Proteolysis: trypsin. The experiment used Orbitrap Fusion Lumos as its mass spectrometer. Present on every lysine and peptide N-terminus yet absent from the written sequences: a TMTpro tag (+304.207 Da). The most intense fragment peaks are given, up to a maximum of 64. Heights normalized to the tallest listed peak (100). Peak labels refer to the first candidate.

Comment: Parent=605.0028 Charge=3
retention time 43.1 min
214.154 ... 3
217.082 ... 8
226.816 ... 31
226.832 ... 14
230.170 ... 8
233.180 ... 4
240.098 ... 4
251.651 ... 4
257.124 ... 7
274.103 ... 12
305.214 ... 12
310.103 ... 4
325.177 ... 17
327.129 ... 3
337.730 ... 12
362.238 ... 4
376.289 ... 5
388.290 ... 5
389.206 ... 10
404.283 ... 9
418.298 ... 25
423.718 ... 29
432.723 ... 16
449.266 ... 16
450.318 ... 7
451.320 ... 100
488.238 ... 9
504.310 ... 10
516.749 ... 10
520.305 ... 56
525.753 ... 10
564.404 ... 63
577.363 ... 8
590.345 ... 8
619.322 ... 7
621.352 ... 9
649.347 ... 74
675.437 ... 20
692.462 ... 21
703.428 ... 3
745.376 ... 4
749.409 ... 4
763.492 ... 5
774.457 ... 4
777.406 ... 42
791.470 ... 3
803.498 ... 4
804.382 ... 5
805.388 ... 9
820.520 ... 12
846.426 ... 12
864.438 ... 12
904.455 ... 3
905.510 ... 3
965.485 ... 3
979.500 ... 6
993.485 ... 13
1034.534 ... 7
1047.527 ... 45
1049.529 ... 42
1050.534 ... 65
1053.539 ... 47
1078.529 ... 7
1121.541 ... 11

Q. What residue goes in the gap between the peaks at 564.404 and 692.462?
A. The distance between the peaks is 128.058, which fits the residue mass of glutamine (Q), 128.059.

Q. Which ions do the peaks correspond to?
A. 451.320 y1, 649.347 b4, 564.404 y2, 520.305 b3, 777.406 b5, 692.462 y3, 675.437 y3-NH3, 449.266 b2, 993.485 b7, 274.103 int(SEG), 846.426 b6-H2O, 820.520 y5, 864.438 b6, 305.214 tag ion, 1121.541 b9, 621.352 a4, 217.082 int(SE), 257.124 int(GAQ), 362.238 b1, 749.409 a5, 803.498 y5-NH3, 965.485 a7

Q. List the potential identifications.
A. GSAEQSEGAQLK (prob. 99%)

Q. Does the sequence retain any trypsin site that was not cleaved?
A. None.

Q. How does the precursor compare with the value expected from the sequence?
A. The expected m/z is 605.0031, making the error -0.5 ppm.